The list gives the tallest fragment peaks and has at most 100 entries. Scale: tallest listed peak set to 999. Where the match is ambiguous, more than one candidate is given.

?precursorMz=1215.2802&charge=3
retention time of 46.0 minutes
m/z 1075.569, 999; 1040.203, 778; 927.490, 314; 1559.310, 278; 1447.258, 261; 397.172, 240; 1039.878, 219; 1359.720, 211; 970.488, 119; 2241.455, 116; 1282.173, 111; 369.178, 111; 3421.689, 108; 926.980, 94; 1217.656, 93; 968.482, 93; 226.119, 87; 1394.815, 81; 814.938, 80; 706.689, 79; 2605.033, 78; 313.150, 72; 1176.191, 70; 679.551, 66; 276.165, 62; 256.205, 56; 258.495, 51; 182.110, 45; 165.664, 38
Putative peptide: [Acetyl]-ENLQPQSSGVQGQVPISPEPLQRPEMLKEETR
Assignment confidence: uncertain
Alternatives: none close
Fragment assignments:
1075.57  y18^2
1559.31  y28^2
1359.72  y24^2
970.49  y16^2
926.98  y15^2
1217.66  y21^2
313.15  internal-PQS
276.17  y2

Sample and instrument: Organism of origin: Homo sapiens. Cleavage enzyme: trypsin. Ions fragmented via HCD.